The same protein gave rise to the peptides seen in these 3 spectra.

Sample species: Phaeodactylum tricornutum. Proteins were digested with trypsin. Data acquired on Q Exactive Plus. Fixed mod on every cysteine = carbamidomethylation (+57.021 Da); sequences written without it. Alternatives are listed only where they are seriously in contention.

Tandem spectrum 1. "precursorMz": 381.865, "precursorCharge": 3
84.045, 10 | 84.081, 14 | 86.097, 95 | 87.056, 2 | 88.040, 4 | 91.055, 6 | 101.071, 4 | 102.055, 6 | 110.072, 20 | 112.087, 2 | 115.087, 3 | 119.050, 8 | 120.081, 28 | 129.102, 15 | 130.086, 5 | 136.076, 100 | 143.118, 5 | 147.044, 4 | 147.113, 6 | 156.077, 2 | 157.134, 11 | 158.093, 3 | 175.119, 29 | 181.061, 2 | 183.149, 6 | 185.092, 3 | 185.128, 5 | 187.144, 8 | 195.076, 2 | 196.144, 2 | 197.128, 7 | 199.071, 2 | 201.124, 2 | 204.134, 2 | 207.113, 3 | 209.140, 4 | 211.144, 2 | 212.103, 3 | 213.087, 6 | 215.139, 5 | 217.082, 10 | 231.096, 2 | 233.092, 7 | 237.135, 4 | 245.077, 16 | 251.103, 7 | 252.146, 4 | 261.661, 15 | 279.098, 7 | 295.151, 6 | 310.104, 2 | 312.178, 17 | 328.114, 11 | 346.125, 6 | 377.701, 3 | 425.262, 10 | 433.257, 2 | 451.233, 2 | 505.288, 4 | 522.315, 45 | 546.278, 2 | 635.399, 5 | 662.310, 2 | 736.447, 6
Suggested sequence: YDETLPIHR (0.99)
Assigned peaks: y(1) = 175.12 | y(2) = 312.18 | y(3) = 425.26 | y(4) = 522.32 | y(4)^2 = 261.66 | y(5) = 635.40 | y(6) = 736.45 | b(2) = 279.10 | y(1)-NH3 = 158.09 | y(2)-NH3 = 295.15 | y(4)-NH3 = 505.29 | a(2) = 251.10 | LP-CO internal = 183.15 | TL-CO internal = 187.14 | TL-H2O internal = 197.13 | LP internal = 211.14 | ET-H2O internal = 213.09 | TL internal = 215.14 | DE-CO internal = 217.08 | ET internal = 231.10 | DE internal = 245.08 | DET-H2O internal = 328.11 | DET internal = 346.13 | E-H2O immonium = 84.05 | L/I immonium = 86.10 | D immonium = 88.04 | E immonium = 102.06 | H immonium = 110.07 | R-NH3 immonium = 112.09 | Y immonium = 136.08

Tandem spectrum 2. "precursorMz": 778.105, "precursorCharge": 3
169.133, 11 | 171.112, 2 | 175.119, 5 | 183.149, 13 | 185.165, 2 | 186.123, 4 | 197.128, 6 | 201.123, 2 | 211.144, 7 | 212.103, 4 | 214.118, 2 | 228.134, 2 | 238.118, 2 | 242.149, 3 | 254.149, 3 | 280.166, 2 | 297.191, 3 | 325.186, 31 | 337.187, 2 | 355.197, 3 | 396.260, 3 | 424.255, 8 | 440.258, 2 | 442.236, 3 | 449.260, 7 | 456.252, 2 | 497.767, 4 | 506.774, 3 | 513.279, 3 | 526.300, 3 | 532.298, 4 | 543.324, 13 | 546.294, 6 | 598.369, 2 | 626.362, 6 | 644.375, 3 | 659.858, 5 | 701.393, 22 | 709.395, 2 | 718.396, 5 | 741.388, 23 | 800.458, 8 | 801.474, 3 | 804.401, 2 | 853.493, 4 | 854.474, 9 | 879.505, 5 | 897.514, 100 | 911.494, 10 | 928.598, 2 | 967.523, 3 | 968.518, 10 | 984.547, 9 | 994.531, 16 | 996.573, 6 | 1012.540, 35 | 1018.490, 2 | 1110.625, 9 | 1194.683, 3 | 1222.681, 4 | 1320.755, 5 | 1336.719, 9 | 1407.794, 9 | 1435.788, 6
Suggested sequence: RGVEAIDLGTPINVPVGTPTLGR (0.98)
Assigned peaks: y(1) = 175.12 | y(5) = 543.32 | y(6) = 644.38 | y(7) = 701.39 | y(8) = 800.46 | y(9) = 897.51 | y(9)^2 = 449.26 | y(10) = 996.57 | y(11) = 1110.63 | y(13) = 1320.76 | b(4) = 442.24 | b(5) = 513.28 | b(6) = 626.36 | b(7) = 741.39 | b(8) = 854.47 | b(9) = 911.49 | b(9)^2 = 456.25 | b(10) = 1012.54 | b(10)^2 = 506.77 | b(12) = 1222.68 | b(13) = 1336.72 | b(14) = 1435.79 | b(14)^2 = 718.40 | y(5)-NH3 = 526.30 | y(9)-H2O = 879.51 | y(9)-H2O^2 = 440.26 | b(10)-H2O^2 = 497.77 | b(11)-H2O^2 = 546.29 | b(13)-H2O^2 = 659.86 | b(14)-H2O^2 = 709.40 | a(6) = 598.37 | a(10) = 984.55 | a(12) = 1194.68 | a(14) = 1407.79 | VP-CO internal = 169.13 | LG internal = 171.11 | PI-CO internal = 183.15 | NV-CO internal = 186.12 | VP internal = 197.13 | PI internal = 211.14 | NV internal = 214.12 | IN internal = 228.13 | PVG internal = 254.15 | PIN internal = 325.19 | PVGT internal = 355.20 | PINV internal = 424.26

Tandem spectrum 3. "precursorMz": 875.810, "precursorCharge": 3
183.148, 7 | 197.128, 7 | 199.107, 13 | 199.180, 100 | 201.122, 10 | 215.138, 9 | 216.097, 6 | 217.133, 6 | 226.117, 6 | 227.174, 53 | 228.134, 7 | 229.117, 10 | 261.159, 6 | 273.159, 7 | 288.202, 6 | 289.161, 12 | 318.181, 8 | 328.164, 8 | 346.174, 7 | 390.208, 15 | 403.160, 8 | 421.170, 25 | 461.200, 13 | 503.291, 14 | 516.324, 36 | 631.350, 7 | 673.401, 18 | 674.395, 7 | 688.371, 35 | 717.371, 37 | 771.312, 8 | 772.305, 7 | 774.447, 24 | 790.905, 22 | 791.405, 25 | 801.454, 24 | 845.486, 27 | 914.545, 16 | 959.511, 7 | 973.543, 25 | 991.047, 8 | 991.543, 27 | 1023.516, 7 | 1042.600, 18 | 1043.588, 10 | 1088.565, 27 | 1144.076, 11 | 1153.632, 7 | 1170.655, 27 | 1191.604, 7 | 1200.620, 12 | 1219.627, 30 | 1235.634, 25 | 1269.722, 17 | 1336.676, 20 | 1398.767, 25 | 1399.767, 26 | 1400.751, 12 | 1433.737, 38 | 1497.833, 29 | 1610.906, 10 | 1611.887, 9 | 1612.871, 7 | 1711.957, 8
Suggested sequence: IILDDNTETIVEVQQLLGDNKVR (0.99)
Assigned peaks: y(4) = 516.32 | y(5) = 631.35 | y(6) = 688.37 | y(7) = 801.45 | y(8) = 914.55 | y(9) = 1042.60 | y(10) = 1170.66 | y(11) = 1269.72 | y(12) = 1398.77 | y(13) = 1497.83 | y(14) = 1610.91 | y(15) = 1711.96 | b(2) = 227.17 | y(10)-NH3 = 1153.63 | y(21)-NH3^2 = 1191.60 | a(2) = 199.18 | y(12)+i = 1399.77

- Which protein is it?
  ATP synthase subunit beta, chloroplastic (atpB, A0T0D2).

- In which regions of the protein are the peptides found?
  IILDDNTETIVEVQQLLGDNKVR (37-59), RGVEAIDLGTPINVPVGTPTLGR (71-93), YDETLPIHR (110-118).

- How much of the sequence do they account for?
  covered=55; length=475 residues; coverage=12%